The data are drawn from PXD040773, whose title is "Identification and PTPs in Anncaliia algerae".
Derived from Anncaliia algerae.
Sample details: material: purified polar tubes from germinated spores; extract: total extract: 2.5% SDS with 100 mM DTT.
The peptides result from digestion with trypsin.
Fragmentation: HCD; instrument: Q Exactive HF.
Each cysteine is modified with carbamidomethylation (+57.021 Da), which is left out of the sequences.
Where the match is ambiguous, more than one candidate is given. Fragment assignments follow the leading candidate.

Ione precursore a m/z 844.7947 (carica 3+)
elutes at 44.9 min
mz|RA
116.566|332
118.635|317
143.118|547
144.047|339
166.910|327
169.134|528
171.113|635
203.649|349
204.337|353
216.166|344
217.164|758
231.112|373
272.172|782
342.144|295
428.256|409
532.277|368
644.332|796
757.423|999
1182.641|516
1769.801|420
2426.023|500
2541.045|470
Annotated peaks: 143.118 a2; 171.113 b2; 272.172 y2; 428.256 y4; 532.277 internal PVSTF; 644.332 y6; 757.423 y7; 1182.641 y11
Top candidate: GLVPVSTFTLFTSPNTILSEGVPR
Certainty: 90%
Runners-up: none close
Chemical formula: C116H186N28O35
Calculated monoisotopic mass: 2531.3635 Da
Mass error: -0.5 ppm
Explained intensity: 47%
Bonds covered: 6 of 23
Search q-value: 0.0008
Protein: Uncharacterized protein (H312_03514, A0A059EW76)